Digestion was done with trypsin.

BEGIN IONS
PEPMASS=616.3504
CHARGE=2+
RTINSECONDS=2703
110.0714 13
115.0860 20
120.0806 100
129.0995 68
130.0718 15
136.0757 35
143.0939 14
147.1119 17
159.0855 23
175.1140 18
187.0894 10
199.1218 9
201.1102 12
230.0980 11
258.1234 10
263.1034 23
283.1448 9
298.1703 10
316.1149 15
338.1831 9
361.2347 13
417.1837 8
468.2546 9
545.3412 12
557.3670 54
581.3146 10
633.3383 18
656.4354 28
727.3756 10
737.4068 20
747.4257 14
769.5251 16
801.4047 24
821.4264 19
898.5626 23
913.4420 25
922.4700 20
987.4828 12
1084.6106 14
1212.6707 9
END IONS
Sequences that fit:
* FN[Deamidated]AEIVPVTIK [confident]
PTMs: deamidation on N2 | Chemical formula: C58H94N12O17 | Monoisotopic mass: 1230.6860 Da | Intensity explained: 35% | Bond coverage: 6 of 10 | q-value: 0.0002
Peaks accounted for:
* 120.0806 = immonium F
* 147.1119 = y_1
* 263.1034 = b_2
* 316.1149 = internal N[Deamidated]AE
* 557.3670 = y_5
* 656.4354 = y_6
* 769.5251 = y_7
* 898.5626 = y_8